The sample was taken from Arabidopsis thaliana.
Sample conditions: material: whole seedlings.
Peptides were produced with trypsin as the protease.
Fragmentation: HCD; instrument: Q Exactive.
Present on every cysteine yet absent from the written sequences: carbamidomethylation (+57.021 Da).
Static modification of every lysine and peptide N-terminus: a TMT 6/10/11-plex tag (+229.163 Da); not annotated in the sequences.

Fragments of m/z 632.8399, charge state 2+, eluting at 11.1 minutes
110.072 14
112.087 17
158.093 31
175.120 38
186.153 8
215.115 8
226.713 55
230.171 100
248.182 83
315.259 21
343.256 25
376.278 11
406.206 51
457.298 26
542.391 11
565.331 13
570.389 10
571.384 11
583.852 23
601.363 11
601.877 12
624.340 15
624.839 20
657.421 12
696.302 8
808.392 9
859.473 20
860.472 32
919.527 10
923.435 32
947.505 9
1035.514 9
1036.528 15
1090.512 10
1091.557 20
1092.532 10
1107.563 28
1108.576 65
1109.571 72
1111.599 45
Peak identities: 175.120: y1; 406.206: y4; 808.392: y8; 343.256: b1; 457.298: b2; 570.389: b3; 657.421: b4; 859.473: b6; 158.093: y1-NH3; 215.115: y2-NH3; 315.259: a1; 542.391: a3; 624.340: p-NH3++; 112.087: imm R-NH3; 230.171: whole tag; 624.839: p-NH3++ M+1
Suggested sequence: LNISSDSSGR [highly likely, 90%]
Formula: C48[13C]4H90N15[15N]O20 | Calculated mass: 1263.6622 Da | Precursor mass error: +2.4 ppm | Share of listed intensity explained: 41% | Bond coverage: 6 of 9 | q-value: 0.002 | Measured neutral mass: 1263.665 Da | Order not shown by the fragments: S5-D6, S7-G9